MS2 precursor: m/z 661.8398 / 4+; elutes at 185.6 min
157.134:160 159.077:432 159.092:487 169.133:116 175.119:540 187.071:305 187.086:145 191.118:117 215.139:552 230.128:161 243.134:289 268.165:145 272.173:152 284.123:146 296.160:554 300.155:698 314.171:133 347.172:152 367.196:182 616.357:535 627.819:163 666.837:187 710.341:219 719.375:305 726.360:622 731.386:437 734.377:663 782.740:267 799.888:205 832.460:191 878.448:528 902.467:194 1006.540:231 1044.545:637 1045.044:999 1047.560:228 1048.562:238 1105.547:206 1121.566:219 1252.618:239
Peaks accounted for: 159.077 (a2); 159.092 (immonium W); 175.119 (y1); 187.071 (b2); 284.123 (int PAD); 300.155 (b3); 616.357 (y5); 731.386 (y6); 878.448 (y7); 902.467 (y15++); 1006.540 (y8); 1044.545 (y18++); 1045.044 (y18++ isotope); 1121.566 (y9)
Potential peptides:
1) DAIAWGNINRPFPADKFDALWAR [fairly high]
Modified residues: none
Source protein: Phosphoenolpyruvate carboxykinase (ATP) (pckA, Q9HTZ7)
Protein positions: 60-82
Protein's organism: Pseudomonas aeruginosa
Neutral mass: 2643.330 Da

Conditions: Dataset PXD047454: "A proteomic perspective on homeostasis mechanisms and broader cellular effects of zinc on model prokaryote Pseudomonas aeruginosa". The sample originates from Pseudomonas aeruginosa PAO1. Sample conditions: material: cells; medium: M9 minimal medium; time: 16 h (mid-log phase). The protease here was trypsin. Source instrument: Q Exactive.